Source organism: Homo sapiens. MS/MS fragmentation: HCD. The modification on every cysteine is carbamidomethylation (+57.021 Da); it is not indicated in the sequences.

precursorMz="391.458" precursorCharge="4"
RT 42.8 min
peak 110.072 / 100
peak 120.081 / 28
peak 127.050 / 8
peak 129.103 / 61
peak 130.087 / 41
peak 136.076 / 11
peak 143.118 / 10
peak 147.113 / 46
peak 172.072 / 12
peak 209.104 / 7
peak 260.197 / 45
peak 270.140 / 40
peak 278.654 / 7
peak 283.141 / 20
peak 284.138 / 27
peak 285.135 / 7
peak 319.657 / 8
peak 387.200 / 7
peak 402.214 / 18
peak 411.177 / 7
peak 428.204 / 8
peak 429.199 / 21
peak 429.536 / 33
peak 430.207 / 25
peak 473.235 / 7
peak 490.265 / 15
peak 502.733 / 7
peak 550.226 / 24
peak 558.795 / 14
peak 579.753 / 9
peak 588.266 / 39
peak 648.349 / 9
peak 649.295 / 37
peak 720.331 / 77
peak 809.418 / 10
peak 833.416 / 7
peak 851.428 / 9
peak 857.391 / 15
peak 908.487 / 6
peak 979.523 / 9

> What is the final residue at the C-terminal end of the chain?
The residue is lysine (K).

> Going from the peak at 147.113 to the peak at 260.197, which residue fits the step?
Observed difference: 113.084. Matching residue: leucine or isoleucine (L/I). Residue mass: 113.084.

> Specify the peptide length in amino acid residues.
Residues: 13.

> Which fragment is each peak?
  147.113 y1 +K
  260.197 y2 +L
  809.418 y6
  908.487 y7 +V
  979.523 y8 +A
  490.265 y8 2+
  558.795 y9 2+ +H
  129.103 y1-H2O
  130.087 y1-NH3
  283.141 b3-NH3
  430.207 b4-NH3
  284.138 b5-NH3 2+
  319.657 b6-NH3 2+
  387.200 precursor-NH3 4+
  172.072 int GN
  209.104 int HA
  285.135 int FH
  550.226 int YRDD
  110.072 imm H
  120.081 imm F
  136.076 imm Y

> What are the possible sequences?
KGNFHAVYRDDLK
Certainty: 0.99

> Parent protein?
Protein S100-A8 (S100A8, P05109), residues 23 to 35.

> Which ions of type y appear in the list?
y1, y2, y6, y7, y8 and y9.

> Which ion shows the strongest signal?
That's imm H at m/z 110.072, in other words the immonium ion of histidine.

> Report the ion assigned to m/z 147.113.
Identity of m/z 147.113: y1 - the last residue (K), charge 1+.